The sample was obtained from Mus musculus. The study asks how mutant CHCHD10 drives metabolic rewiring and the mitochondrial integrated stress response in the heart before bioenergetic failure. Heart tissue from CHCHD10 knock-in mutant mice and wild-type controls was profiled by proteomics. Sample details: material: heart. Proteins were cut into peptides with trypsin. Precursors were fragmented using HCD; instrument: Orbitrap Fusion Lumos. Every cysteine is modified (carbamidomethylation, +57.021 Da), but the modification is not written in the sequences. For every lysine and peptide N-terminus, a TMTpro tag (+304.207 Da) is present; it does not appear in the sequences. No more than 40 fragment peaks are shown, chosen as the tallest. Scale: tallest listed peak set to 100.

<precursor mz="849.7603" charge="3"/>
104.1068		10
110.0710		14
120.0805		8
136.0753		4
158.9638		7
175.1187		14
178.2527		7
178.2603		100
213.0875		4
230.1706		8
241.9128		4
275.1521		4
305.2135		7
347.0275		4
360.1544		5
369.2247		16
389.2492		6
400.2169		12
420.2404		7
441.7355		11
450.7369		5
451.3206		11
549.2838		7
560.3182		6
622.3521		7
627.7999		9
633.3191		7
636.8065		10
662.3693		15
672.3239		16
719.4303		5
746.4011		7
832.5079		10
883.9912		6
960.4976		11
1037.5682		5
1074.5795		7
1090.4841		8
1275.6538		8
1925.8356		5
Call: DELHTEQDAMLVDIEDLTR
Conf.: almost certain
PTMs: only the fixed ones
Elemental formula: C101[13C]7H176N26[15N]2O40S
Precursor error: +3.8 ppm
Share of listed intensity explained: 40%
Backbone bonds with an ion: 12 of 18
Measured neutral mass: 2546.259 Da
Order taken from the database: E6-D8, M10-L11, V12-D13, E15-D16, L17-T18
Annotated peaks: 110.0710 immonium H, 175.1187 y_1, 305.2135 cleaved tag, 389.2492 y_3, 400.2169 b_4++, 420.2404 b_1, 441.7355 b_5-H2O++, 450.7369 b_5++, 549.2838 b_2, 627.7999 b_8-H2O++, 633.3191 y_5, 636.8065 b_8++, 662.3693 b_3, 672.3239 b_9++, 746.4011 y_6, 960.4976 y_8, 1275.6538 y_11